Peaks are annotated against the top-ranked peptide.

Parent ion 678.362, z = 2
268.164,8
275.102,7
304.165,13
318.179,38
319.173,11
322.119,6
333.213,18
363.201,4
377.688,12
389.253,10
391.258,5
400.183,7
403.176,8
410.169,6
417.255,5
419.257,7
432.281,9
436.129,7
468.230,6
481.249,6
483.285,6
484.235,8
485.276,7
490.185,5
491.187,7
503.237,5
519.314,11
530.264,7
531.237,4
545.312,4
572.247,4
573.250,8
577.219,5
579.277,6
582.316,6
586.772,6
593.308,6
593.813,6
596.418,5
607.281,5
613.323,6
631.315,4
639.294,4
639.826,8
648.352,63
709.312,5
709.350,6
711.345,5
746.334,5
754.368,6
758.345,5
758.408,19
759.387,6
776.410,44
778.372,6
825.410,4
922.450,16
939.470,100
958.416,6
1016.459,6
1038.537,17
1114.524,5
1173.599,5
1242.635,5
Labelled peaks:
- 333.213: y3 +SVK
- 432.281: y4 +V
- 519.314: y5 +S
- 648.352: y6 +E
- 776.410: y7 +Q
- 939.470: y8 +Y
- 1038.537: y9 +V
- 593.308: y10 2+ +F
- 1242.635: y11 +G
- 318.179: b3 +LGF
- 417.255: b4 +V
- 758.408: y7-H2O
- 759.387: y7-NH3
- 922.450: y8-NH3
- 389.253: a4
- 304.165: int. GFV
- 593.813: y10 2+ iso1
Match: LGFVYQESVSVK (almost certain, 99%)
PTMs: none | Monoisotopic mass: 1354.7133 Da | Intensity explained: 58% | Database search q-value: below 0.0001 | Order taken from the database: S10-K12

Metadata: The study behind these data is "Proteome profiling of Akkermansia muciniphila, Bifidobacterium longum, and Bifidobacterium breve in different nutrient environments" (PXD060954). The biological source of the sample is Akkermansia muciniphila ATCC BAA-835. Conditions of this sample: strain: ATCC BAA-835; treatment: monoculture; medium: BHI base medium; material: cell pellet; time: 24 h. Digestion: trypsin. Mass spectrometer used: timsTOF Pro.